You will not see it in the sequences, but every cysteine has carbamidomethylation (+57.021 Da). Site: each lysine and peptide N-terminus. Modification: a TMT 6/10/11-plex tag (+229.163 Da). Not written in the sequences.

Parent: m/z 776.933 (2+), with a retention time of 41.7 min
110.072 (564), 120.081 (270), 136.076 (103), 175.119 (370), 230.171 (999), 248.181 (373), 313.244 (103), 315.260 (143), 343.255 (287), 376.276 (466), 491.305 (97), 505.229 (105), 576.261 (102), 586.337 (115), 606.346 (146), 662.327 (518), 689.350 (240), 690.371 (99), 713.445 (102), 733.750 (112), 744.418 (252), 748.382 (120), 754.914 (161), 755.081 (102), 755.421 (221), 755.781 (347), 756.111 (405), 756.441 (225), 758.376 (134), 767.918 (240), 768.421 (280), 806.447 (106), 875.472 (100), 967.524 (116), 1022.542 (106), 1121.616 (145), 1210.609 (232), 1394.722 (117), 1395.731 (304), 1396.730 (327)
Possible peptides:
1. LNESTTFVLGSR (confident)
PTMs: only the fixed ones
Explained intensity: 36%
Order taken from the database: N2-E3, S4-T6, L9-S11
Interpreted peaks:
110.072 564 unassigned
120.081 270 imm F
136.076 103 unassigned
175.119 370 y1
230.171 999 intact tag
248.181 373 unassigned
313.244 103 unassigned
315.260 143 a1
343.255 287 b1
376.276 466 unassigned
491.305 97 unassigned
505.229 105 unassigned
576.261 102 unassigned
586.337 115 b3
606.346 146 unassigned
662.327 518 unassigned
689.350 240 unassigned
690.371 99 unassigned
713.445 102 unassigned
733.750 112 unassigned
744.418 252 unassigned
748.382 120 unassigned
754.914 161 unassigned
755.081 102 unassigned
755.421 221 unassigned
755.781 347 unassigned
756.111 405 unassigned
756.441 225 unassigned
758.376 134 unassigned
767.918 240 parent-H2O^2
768.421 280 parent-NH3^2
806.447 106 unassigned
875.472 100 b6
967.524 116 y9
1022.542 106 b7
1121.616 145 b8
1210.609 232 y11
1394.722 117 unassigned
1395.731 304 unassigned
1396.730 327 unassigned

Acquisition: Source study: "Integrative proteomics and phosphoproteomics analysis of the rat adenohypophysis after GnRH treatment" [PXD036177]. The sample originates from Rattus norvegicus. Sample details: material: adenohypophysis; multiplexed conditions: negative control and GnRH (gonadorelin) treated. Digestion of the proteins employed trypsin. Peptides were fragmented with HCD and the spectra were recorded on Q Exactive HF.